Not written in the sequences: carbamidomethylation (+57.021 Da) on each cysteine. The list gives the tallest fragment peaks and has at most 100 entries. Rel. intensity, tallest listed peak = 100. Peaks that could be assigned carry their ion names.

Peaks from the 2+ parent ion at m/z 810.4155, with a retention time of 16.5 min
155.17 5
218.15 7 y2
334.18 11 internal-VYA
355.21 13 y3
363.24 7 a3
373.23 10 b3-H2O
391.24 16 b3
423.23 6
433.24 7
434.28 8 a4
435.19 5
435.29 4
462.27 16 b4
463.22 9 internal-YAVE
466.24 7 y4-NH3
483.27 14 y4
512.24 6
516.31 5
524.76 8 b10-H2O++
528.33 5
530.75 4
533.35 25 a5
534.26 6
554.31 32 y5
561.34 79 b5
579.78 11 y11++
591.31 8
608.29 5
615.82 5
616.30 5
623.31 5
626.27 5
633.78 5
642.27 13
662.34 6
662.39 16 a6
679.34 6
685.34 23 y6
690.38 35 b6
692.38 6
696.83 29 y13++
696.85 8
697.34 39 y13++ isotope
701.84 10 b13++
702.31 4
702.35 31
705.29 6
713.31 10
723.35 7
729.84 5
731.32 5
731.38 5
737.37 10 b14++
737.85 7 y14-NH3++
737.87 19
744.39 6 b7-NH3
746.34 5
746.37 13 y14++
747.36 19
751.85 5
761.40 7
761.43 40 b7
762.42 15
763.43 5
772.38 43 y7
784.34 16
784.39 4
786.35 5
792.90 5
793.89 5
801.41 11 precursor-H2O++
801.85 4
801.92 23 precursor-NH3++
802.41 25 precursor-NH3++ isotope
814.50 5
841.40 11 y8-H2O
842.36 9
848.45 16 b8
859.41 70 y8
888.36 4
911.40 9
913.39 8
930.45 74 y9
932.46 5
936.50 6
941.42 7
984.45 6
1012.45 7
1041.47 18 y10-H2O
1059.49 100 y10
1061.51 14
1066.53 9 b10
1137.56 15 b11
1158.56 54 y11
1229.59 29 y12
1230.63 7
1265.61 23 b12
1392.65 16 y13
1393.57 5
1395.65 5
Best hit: KVYAVEASSMAQHAK (0.99)
PTMs: none
Theoretical neutral mass: 1618.8137 Da
Precursor error: +1.7 ppm
Explained intensity: 72%
Cleavages seen: 14 of 14
Observed mass: 1618.816 Da

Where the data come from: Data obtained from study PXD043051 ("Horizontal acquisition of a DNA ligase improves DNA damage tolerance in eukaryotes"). The sample was taken from Adineta vaga. Experimental condition: material: whole animal soluble protein extract. Proteins were cut into peptides with trypsin. Which instrument? timsTOF Pro.